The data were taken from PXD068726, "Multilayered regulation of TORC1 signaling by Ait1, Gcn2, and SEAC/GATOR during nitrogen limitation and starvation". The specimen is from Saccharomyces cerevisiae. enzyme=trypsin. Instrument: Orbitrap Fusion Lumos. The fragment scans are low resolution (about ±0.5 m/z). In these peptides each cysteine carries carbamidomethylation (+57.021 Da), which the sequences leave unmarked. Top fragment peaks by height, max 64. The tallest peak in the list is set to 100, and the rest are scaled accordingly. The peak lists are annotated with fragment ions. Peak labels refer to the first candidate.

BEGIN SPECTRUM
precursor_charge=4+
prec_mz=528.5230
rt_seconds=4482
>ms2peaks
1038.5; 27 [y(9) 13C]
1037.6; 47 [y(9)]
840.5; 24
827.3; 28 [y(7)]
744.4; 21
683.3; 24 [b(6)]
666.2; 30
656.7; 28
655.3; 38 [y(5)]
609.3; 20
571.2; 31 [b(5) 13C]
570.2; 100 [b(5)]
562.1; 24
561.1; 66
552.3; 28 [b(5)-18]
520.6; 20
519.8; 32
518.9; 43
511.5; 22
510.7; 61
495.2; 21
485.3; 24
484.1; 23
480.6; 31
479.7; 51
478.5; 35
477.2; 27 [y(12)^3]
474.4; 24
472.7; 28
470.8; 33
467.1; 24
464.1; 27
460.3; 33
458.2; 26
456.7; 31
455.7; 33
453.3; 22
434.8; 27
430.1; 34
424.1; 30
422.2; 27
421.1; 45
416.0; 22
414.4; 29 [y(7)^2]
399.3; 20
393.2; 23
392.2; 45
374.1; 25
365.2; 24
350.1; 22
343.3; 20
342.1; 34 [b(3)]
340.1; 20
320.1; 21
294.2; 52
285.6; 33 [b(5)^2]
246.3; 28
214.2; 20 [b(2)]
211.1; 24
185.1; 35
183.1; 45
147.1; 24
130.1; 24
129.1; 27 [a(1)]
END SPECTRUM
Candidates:
  RGQNNIPLT[+79.9663]PLATNTHQR (0.99)
Modifications: phosphorylation on T9
Theoretical neutral mass: 2110.0433 Da
Precursor mass error: +9.3 ppm
Share of listed intensity explained: 25%
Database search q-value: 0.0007
Protein match: Serine/threonine-protein kinase KIN2 (KIN2, P13186)
Protein's organism: Saccharomyces cerevisiae
Observed mass: 2110.063 Da
Residues the ladder does not order: R1-G2, P7-T9, P10-L11, A12-T13, N14-R18